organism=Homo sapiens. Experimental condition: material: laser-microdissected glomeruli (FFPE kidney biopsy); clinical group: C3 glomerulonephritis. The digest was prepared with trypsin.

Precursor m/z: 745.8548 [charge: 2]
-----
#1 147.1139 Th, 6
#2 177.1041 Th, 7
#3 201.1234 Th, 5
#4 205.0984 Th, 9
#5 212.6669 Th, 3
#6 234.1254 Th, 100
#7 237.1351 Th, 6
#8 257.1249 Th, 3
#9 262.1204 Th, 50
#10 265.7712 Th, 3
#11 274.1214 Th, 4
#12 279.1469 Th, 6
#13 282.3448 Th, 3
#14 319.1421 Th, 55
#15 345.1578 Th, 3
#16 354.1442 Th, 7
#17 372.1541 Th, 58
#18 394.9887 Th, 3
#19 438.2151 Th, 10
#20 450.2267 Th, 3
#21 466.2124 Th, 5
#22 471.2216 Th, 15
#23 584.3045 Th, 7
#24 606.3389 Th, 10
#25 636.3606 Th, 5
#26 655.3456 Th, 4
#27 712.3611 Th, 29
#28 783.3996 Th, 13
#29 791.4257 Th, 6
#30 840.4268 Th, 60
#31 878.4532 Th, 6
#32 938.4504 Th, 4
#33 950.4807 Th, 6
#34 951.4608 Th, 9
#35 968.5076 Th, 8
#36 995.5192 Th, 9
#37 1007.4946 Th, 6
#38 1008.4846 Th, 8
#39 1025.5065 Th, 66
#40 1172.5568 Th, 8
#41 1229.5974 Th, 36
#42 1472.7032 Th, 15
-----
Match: [Carbamidomethyl]-GFGFGQGAGALVHSE [70%]
Peaks accounted for:
internal FG-28: 177.1041
internal FG: 205.0984
a2: 234.1254
internal VH: 237.1351
internal QGA: 257.1249
b2: 262.1204
b3: 319.1421
y3-18: 354.1442
y3: 372.1541
a4: 438.2151
b4: 466.2124
y4: 471.2216
y5: 584.3045
y6: 655.3456
y7: 712.3611
y8: 783.3996
y9: 840.4268
y10-18: 950.4807
y10-17: 951.4608
y11-18: 1007.4946
y11-17: 1008.4846
y11: 1025.5065
y13: 1229.5974